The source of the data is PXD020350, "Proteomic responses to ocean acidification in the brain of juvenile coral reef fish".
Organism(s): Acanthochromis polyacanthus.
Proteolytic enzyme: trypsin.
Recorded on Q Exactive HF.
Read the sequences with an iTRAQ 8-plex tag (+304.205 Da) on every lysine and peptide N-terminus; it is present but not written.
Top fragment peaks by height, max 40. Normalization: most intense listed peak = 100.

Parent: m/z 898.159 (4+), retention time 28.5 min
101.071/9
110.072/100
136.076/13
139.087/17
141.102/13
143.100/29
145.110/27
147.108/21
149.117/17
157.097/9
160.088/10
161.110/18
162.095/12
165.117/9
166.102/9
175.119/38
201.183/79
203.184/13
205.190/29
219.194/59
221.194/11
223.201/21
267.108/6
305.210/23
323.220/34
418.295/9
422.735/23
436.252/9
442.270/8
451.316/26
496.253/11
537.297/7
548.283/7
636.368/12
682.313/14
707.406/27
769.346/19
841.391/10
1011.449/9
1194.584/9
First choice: MTVAHM(+15.99)WFDNQIHEADTTENQSGTSFDR at M+1 - highly likely, 90%
Modified residues: oxidation on M6 | Elemental formula: C145[13C]7H226N43[15N]O53S2 | Calculated mass: 3587.5989 Da | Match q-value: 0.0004 | Neutral mass: 3588.607 Da (M+1 peak) | Residues the ladder does not order: W7-Q11, I12-E19, N20-Q21, G23-D27
Assignments:
- 101.071: imm Q
- 110.072: imm H
- 175.119: y1
- 305.210: tag ion
- 422.735: b5 2+
- 436.252: b1
- 496.253: b6 2+
- 537.297: b2
- 636.368: b3
- 682.313: y6
- 707.406: b4
- 769.346: y7
- 841.391: b11 2+
- 1011.449: y9